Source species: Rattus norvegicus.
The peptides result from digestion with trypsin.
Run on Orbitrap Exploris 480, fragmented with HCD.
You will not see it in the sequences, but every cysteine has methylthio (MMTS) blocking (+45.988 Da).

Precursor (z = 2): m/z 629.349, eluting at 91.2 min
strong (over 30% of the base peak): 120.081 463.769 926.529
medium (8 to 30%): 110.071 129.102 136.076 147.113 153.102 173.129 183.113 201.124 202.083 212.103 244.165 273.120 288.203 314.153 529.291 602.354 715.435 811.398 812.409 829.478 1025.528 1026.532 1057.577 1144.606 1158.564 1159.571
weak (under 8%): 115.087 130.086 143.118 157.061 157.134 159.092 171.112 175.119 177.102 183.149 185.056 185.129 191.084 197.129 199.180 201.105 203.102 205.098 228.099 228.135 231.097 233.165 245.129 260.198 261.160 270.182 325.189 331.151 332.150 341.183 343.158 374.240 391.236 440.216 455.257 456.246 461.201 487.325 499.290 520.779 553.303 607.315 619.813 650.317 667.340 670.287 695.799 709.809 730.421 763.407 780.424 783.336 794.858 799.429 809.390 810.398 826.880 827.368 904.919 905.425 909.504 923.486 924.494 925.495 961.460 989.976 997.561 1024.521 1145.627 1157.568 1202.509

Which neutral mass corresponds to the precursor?
Evaluating 2 × (m/z − 1.00728) gives 1256.683 Da.

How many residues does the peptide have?
A total of 11 residues.

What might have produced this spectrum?
1. ISMPNIDLNLK - very strong

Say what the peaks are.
[(129.102, "y1-H2O"), (130.086, "y1-NH3"), (147.113, "y1"), (173.129, "a2"), (183.113, "b2-H2O"), (201.124, "b2"), (212.103, "int PN"), (228.135, "int NI"), (260.198, "y2"), (314.153, "b3-H2O"), (325.189, "int PNI"), (374.240, "y3"), (440.216, "int PNID"), (455.257, "y8-NH3++"), (456.246, "int NIDL"), (463.769, "y8++"), (487.325, "y4"), (520.779, "y9-NH3++"), (529.291, "y9++"), (553.303, "int PNIDL"), (602.354, "y5"), (667.340, "int PNIDLN"), (715.435, "y6"), (829.478, "y7"), (909.504, "y8-NH3"), (926.529, "y8"), (1057.577, "y9"), (1144.606, "y10")]

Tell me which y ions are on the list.
y1, y2, y3, y4, y5, y6, y7, y8, y9 and y10.